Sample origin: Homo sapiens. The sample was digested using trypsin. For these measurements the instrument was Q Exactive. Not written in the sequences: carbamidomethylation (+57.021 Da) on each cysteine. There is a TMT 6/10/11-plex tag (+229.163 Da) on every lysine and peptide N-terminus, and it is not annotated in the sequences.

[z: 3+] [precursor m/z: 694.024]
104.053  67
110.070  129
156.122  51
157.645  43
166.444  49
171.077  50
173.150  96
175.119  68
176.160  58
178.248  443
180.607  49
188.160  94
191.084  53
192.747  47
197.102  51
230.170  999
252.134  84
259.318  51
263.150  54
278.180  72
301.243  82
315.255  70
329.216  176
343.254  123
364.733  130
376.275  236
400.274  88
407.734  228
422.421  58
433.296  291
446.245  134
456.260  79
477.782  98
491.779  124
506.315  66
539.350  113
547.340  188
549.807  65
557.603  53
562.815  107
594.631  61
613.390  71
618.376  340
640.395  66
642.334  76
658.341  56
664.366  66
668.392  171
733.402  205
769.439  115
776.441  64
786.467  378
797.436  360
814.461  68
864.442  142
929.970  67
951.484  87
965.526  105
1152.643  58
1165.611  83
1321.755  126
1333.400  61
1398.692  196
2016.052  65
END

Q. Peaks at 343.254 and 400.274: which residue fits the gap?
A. With a residue mass of 57.021, glycine (G) matches the gap of 57.020.

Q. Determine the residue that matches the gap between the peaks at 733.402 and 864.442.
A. The match is methionine (M): gap 131.040, residue mass 131.040.

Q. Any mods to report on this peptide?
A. Yes. On the peptide: oxidation on M8.

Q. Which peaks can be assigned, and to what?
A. 376.275 -> y1; 433.296 -> y2; 547.340 -> y3; 618.376 -> y4; 733.402 -> y5; 864.442 -> y6; 951.484 -> y7; 343.254 -> b1; 400.274 -> b2; 814.461 -> b5; 407.734 -> b5²⁺; 456.260 -> b6²⁺; 491.779 -> b7²⁺; 539.350 -> b3-NH3; 668.392 -> b4-NH3; 797.436 -> b5-NH3; 965.526 -> b7-NH3; 1398.692 -> b11-CH4SO; 315.255 -> a1; 786.467 -> a5; 104.053 -> imm M; 230.170 -> whole tag

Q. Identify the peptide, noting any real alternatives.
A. LGREEPAM(+15.99)SMDANGK
ID confidence: 98%

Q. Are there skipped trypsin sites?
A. The chain stayed uncut after R3, which makes 1.

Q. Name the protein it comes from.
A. Coatomer subunit beta' (COPB2, P35606), residues 299 to 313.

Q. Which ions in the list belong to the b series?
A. b1, b2, b5, b6 and b7.